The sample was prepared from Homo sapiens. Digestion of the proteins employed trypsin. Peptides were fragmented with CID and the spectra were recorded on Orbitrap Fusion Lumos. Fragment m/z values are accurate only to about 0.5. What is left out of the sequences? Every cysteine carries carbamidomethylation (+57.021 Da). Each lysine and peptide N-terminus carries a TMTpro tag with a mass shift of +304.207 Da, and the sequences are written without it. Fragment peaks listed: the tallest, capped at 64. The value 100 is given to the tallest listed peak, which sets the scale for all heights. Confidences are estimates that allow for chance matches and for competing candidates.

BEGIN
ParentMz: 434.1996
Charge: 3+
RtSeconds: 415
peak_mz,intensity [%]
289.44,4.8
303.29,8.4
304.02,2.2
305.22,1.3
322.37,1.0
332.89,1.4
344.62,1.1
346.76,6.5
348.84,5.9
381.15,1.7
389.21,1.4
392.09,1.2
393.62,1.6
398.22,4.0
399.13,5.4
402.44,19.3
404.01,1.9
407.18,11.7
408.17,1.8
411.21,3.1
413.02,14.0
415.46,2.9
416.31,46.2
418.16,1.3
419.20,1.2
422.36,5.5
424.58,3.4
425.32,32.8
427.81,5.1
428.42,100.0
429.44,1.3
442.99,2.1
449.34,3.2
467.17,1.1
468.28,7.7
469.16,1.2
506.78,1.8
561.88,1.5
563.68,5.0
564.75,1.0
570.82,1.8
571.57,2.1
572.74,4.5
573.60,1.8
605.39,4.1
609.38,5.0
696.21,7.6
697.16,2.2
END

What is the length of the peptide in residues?
Residue count: 7.

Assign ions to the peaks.
289.44 (y2), 449.34 (y3), 609.38 (y4), 696.21 (y5), 348.84 (y5++), 468.28 (b1), 605.39 (b2), 303.29 (b2++), 428.42 (prec-H2O+++), 469.16 (b1 M+1), 697.16 (y5 M+1)

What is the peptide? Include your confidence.
YHSCCNR (confidence 95%)

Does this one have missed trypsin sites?
Zero missed sites.

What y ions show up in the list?
y2, y3, y4 and y5.

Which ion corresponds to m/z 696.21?
At m/z 696.21: y5, corresponding to the last 5 residues (SCCNR), charge 1+.